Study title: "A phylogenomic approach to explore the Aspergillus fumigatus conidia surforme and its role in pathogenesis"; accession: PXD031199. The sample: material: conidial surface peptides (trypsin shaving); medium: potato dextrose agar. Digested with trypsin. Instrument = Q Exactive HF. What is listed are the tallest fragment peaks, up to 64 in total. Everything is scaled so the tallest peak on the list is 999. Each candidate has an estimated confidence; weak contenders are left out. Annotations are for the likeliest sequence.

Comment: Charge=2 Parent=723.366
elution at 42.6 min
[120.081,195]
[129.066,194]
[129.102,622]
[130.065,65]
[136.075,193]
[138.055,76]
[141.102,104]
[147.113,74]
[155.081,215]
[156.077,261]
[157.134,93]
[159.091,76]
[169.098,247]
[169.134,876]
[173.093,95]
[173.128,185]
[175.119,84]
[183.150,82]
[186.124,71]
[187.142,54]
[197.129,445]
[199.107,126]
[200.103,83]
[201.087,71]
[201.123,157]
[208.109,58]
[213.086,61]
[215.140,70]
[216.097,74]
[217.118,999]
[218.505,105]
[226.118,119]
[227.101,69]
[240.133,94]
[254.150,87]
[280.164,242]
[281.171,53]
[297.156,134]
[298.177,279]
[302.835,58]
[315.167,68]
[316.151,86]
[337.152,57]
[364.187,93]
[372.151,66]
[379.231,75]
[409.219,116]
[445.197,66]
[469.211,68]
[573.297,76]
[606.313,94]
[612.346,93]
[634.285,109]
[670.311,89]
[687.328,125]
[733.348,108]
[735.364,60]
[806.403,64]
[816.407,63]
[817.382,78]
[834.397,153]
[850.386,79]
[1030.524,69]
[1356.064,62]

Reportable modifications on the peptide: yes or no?
The answer is no.

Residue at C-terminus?
It is threonine (T).

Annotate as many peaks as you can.
120.081 → imm. F
129.066 → b2
199.107 → y2-18
200.103 → b3
217.118 → y2
240.133 → int(AAP)
280.164 → int(PVT-18)
297.156 → b4
298.177 → int(PVT)
316.151 → int(TVD)
364.187 → y3
735.364 → y6
850.386 → y7

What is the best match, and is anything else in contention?
GAAPVTVDEKNFPT (secure)

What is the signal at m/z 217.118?
The peak at m/z 217.118 comes from y2, that is, the last 2 residues (PT), charge 1+.

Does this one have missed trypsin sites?
1 skipped, after K10.

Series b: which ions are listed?
b2, b3 and b4.

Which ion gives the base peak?
It is y2 at m/z 217.118: the last 2 residues (PT), charge 1+.